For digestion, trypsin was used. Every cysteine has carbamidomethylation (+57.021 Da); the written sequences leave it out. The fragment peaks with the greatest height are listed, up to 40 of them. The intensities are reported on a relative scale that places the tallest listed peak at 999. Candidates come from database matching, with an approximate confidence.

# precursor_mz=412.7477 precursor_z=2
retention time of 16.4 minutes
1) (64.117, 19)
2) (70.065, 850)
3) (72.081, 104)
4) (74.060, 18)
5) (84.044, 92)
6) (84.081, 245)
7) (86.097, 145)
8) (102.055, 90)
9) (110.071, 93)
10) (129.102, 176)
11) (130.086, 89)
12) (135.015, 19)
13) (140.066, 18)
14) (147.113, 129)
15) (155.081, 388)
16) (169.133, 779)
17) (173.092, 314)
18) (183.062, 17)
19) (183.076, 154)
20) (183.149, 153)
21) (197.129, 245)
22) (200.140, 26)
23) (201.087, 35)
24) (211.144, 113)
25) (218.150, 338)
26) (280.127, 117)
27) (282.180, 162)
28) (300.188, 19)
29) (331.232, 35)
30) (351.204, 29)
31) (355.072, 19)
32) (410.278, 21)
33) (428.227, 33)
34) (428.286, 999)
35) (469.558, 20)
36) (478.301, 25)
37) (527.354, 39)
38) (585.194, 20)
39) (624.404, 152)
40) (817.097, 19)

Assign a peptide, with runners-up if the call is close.
EAPVPIAK
Assignment confidence: 99%

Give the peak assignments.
{"147.11": "y(1)", "218.15": "y(2)", "331.23": "y(3)", "428.29": "y(4)", "527.35": "y(5)", "624.40": "y(6)", "201.09": "b(2)", "129.10": "y(1)-H2O", "130.09": "y(1)-NH3", "200.14": "y(2)-H2O", "410.28": "y(4)-H2O", "183.08": "b(2)-H2O", "280.13": "b(3)-H2O", "102.06": "a(1)", "173.09": "a(2)", "169.13": "int PV-CO", "183.15": "int PI-CO", "197.13": "int PV", "211.14": "int PI", "282.18": "int PIA", "478.30": "int PVPIA", "70.07": "imm P", "72.08": "imm V", "84.04": "imm E-H2O", "84.08": "imm K-NH3", "86.10": "imm L/I"}